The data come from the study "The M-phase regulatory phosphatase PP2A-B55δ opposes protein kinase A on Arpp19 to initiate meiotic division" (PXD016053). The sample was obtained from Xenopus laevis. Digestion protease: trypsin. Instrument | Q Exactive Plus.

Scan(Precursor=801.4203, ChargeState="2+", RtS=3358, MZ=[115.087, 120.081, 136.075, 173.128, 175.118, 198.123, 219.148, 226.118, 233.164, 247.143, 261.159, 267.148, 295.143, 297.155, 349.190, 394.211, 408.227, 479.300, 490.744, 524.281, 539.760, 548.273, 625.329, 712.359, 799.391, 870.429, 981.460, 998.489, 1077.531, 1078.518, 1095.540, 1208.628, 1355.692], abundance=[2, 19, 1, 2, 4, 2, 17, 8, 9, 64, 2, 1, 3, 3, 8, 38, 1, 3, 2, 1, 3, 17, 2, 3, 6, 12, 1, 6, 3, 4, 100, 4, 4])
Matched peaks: 175.118 y1, 524.281 y4, 625.329 y5, 712.359 y6, 799.391 y7, 870.429 y8, 998.489 y9, 1095.540 y10, 548.273 y10 2+, 1208.628 y11, 1355.692 y12, 247.143 b2, 394.211 b3, 981.460 y9-NH3, 490.744 y9-H2O 2+, 1077.531 y10-H2O, 1078.518 y10-NH3, 539.760 y10-NH3 2+, 219.148 a2, 198.123 int(PQ-CO), 226.118 int(PQ), 233.164 int(FI-CO), 261.159 int(FI), 267.148 int(FF-CO), 295.143 int(FF), 297.155 int(PQA), 408.227 int(FFI), 120.081 immonium F, 136.075 immonium Y
Candidate sequences:
- VFFIPQASSTSYVR	99%
Precursor mass error: +0.7 ppm
Explained intensity: 96%
Cleavages seen: 10 of 13
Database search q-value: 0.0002
Protein: Pentraxin family member (LOC108699321, A0A1L8FBB8)
Position in protein: 27-40
Organism: Xenopus laevis
Precursor neutral mass: 1600.826 Da